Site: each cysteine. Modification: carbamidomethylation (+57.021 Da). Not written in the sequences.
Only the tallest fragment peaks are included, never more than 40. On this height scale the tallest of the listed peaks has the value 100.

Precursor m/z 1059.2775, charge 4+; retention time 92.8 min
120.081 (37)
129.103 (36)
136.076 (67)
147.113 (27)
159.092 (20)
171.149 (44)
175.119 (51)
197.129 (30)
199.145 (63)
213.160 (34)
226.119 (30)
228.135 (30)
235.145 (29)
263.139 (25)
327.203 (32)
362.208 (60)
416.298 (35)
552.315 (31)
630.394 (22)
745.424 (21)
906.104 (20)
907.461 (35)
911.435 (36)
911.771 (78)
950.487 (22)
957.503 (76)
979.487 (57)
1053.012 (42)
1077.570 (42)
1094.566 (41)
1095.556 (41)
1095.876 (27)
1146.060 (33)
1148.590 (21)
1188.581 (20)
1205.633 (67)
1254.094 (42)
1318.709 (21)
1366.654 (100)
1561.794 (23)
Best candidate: VVYVSDSVTPVLNQPQSEWFGSTLYDQVHPDDVDKLR at M+1
Chance of being right: 0.90
Calculated monoisotopic mass: 4232.0702 Da
Matched intensity: 78%
Cleavages seen: 15 of 36
Organism: Homo sapiens
Assignments: y1 +R (175.12); y3 +KL (416.30); y5 +VD (630.39); y6 +D (745.42); y8 +PD (957.50); y9 +H (1094.57); y15++ (907.46); y17++ +GS (979.49); y18++ +F (1053.01); y19++ +W (1146.06); y21++ +SE (1254.09); y23++ +PQ (1366.65); y23+++ (911.44); b2 +VV (199.15); b3 +Y (362.21); b9 (950.49); a2 (171.15); internal PV (197.13); internal VL (213.16); internal QP (226.12); internal LN (228.14); internal VY-CO (235.15); internal VY (263.14); internal VLN (327.20); internal PVLNQ (552.32); Imm-F (120.08); Imm-Y (136.08); Imm-W (159.09); y23+++ 13C (911.77)

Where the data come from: The sample derives from Homo sapiens. Recorded for this sample: material: bladder tissue; method: LC-MS/MS, Q Exactive HF. Digested with trypsin. These are HCD spectra.